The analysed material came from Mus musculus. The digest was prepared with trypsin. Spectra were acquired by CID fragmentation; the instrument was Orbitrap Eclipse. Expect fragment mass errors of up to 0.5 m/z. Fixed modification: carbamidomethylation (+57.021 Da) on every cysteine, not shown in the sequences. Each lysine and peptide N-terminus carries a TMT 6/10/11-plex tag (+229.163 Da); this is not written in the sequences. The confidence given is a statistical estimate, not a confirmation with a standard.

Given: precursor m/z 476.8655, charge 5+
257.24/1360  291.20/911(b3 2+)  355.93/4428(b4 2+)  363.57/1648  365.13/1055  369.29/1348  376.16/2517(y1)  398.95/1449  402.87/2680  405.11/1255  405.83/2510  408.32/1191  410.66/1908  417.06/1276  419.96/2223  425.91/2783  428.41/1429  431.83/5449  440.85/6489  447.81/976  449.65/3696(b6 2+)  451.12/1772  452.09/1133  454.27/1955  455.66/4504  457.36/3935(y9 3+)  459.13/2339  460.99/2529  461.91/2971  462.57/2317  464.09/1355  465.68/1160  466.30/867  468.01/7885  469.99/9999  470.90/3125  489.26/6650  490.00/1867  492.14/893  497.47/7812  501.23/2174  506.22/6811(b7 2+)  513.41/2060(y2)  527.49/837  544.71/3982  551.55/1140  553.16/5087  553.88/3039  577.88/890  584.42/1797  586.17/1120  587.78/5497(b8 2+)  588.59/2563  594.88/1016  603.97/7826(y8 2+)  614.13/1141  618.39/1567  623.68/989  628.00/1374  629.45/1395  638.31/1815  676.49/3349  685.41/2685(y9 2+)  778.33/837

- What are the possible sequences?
  THLESTIYTQDLHVHK
Certainty: confident